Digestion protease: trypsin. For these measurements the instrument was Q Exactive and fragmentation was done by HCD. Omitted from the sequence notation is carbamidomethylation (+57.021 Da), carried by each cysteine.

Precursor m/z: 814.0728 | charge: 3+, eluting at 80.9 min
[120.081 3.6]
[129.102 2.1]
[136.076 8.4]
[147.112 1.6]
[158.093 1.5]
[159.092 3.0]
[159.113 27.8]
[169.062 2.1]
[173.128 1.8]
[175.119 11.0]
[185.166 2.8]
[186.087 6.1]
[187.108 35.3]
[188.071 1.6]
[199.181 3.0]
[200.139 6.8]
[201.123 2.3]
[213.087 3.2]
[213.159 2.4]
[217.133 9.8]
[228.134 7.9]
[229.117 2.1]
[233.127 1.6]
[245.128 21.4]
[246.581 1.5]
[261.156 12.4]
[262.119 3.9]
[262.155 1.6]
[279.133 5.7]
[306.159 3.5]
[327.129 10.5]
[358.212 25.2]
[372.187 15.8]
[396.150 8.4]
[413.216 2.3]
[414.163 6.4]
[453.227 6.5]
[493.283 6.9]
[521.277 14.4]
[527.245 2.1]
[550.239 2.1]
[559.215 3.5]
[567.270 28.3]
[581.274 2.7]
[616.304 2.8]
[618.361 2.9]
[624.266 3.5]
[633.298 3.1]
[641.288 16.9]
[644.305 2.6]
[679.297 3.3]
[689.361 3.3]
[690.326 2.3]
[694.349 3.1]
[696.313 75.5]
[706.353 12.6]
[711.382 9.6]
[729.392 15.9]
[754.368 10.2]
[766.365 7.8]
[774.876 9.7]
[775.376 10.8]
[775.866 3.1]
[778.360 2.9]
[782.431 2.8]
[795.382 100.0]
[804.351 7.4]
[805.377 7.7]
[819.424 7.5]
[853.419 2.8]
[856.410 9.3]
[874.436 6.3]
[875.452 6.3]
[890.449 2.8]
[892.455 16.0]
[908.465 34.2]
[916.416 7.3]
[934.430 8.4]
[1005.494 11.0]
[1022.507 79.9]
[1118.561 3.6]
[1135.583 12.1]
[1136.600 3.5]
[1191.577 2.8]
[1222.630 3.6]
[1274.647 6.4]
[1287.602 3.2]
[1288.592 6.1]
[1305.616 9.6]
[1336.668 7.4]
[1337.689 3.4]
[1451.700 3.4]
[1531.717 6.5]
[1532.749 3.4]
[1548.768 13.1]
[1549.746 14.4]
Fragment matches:
mz,ion
120.081,imm F
136.076,imm Y
158.093,y1-NH3
159.113,a2
173.128,SL-CO internal
175.119,y1
185.166,LV-CO internal
186.087,GQ internal
187.108,b2
200.139,LN-CO internal
201.123,SL internal
213.087,PD internal
213.159,LV internal
217.133,PF-CO internal
228.134,LN internal
229.117,VE internal
245.128,PF internal
262.119,NF internal
306.159,y2
327.129,PDN internal
358.212,PFL internal
372.187,b4
414.163,PDNS internal
453.227,y3
521.277,PFLY internal
527.245,PDNSL internal
550.239,y4-NH3
567.270,y4
616.304,b6
641.288,PDNSLN internal
696.313,y5
711.382,b7-H2O
729.392,b7
766.365,y13-NH3++
774.876,y13++
775.376,y13++ isotope
778.360,y6-NH3
795.382,y6
856.410,y14++
890.449,y7-H2O
892.455,b8
908.465,y7
1022.507,y8
1118.561,y9-NH3
1135.583,y9
1222.630,y10
1287.602,b12-H2O
1288.592,b12-NH3
1305.616,b12
1336.668,y11
1451.700,y12
1531.717,y13-NH3
1532.749,b14
Peptide call: SVGQPFLYPDNSLNLVENFMR
P(correct): 0.99
Competing matches: n/a
Molecular formula: C110H166N28O33S
Intensity explained: 77%
Cleavages seen: 17 of 20
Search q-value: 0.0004
Stretches of unproven order: S1-V2, G3-Q4, P5-F6